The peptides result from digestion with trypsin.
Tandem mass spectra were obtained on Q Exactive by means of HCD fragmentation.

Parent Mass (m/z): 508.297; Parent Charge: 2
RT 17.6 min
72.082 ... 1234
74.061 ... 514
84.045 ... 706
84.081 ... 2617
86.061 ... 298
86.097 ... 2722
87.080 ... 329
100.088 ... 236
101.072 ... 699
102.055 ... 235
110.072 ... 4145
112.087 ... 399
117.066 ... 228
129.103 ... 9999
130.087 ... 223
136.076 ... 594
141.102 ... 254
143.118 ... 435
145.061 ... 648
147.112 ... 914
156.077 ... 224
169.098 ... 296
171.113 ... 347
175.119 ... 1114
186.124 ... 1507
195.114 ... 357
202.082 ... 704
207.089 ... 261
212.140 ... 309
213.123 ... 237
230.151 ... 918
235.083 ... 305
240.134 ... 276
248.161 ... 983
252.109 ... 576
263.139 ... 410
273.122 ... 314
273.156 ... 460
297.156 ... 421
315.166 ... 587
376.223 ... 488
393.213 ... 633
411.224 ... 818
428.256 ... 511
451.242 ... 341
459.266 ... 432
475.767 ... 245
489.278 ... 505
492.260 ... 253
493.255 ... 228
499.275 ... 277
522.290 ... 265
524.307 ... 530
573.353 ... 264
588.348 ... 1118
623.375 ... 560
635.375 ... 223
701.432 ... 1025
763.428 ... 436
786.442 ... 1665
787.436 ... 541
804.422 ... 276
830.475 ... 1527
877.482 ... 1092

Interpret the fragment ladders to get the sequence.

Precursor m/z 508.297, charge 2+, neutral mass 1014.579 Da.

In the y series, reading runs from the C-terminus and begins at water plus a proton (19.018):
y1 147.112: +128.094 = K
y2 248.161: +101.049 = T
y3 411.224: +163.063 = Y
y4 524.307: +113.083 = L/I
y5 623.375: +99.068 = V
y6 786.442: +163.067 = Y
Last y ion to MH+: 229.14 = maybe K + T; order not shown

Beginning at a proton (1.007), read the b ions from the N-terminus:
b2 230.151: +229.144 = maybe K + T; order not shown
b3 393.213: +163.062 = Y

From these steps alone: [229.144]YVLYTK. Mass does not tell L from I, so L stands for either.

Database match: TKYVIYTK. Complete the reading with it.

229.144 = TK (calculated 229.143)
Peptide mass: 1014.575 Da (calculated).

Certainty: confident
Fragment annotation:
y1-H2O	129.10
imm L/I	86.10
imm K-NH3	84.08
y6	786.44
imm V	72.08
b5-NH3	588.35
y2	248.16
b2	230.15
y1	147.11
y3	411.22
b3	393.21
imm Y	136.08
y5	623.38
y4	524.31
a1	74.06
int YVI	376.22
b2-H2O	212.14
b2-NH3	213.12
y1-NH3	130.09